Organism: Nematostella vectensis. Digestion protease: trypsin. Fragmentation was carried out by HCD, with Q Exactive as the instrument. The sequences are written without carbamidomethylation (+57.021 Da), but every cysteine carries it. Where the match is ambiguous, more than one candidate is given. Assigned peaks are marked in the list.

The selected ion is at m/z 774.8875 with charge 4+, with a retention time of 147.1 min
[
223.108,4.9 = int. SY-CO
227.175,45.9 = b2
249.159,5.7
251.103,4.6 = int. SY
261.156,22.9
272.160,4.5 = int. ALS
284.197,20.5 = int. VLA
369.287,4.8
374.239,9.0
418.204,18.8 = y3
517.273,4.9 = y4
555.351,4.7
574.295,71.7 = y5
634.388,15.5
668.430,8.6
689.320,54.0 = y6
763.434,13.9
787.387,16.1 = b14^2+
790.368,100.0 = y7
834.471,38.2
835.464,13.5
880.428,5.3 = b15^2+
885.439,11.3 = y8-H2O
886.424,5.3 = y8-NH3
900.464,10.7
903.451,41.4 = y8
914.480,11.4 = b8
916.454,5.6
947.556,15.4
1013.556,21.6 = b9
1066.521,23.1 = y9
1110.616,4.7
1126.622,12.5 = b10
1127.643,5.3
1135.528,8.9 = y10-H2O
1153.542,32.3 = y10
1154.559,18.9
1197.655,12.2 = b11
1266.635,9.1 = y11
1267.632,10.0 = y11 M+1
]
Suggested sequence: LILSDDKEVLADTCWALSYLTDGVNER, 99%
Chemical formula: C135H214N34O47S; Theoretical neutral mass: 3095.5121 Da; Mass error: +2.8 ppm; Bonds covered: 16 of 26; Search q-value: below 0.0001; Protein: Importin subunit alpha (NEMVEDRAFT_v1g195115, A7T055); Location: 249-275; Organism: Nematostella vectensis